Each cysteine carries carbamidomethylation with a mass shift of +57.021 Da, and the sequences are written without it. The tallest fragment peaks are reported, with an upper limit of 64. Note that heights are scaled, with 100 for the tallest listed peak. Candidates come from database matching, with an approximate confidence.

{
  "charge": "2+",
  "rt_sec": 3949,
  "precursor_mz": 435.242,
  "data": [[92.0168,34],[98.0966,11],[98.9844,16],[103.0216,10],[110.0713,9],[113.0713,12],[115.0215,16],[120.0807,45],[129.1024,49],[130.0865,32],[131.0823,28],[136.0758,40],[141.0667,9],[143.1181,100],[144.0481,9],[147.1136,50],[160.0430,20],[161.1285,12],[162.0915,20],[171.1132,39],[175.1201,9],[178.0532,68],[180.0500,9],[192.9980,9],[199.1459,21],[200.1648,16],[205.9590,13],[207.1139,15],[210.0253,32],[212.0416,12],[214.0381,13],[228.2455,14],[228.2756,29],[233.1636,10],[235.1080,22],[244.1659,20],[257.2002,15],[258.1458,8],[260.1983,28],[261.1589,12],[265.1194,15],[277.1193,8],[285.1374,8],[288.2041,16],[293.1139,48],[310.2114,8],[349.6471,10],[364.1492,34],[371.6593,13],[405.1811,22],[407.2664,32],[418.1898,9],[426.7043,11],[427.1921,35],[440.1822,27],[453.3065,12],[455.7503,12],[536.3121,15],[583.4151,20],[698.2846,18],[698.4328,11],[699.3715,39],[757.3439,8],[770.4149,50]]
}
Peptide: VAYEFLK
How sure: 0.99
Modified residues: none; Formula: C43H64N8O11; Cleavages seen: 6 of 6; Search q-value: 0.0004; Observed mass: 868.469 Da
Interpreted peaks: a2 (143.1181), y6 (770.4149), y1 (147.1136), y1-H2O (129.1024), F immonium (120.0807), Y immonium (136.0758), y5 (699.3715), b2 (171.1132), int AYE (364.1492), y1-NH3 (130.0865), y3 (407.2664), y2 (260.1983), int YEF (440.1822), y4 (536.3121)

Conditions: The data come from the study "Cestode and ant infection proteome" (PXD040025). Sample source (organism): Temnothorax nylanderi. Proteins were proteolysed with trypsin. Mass spectrometer: Q Exactive HF. Fragmentation method: HCD.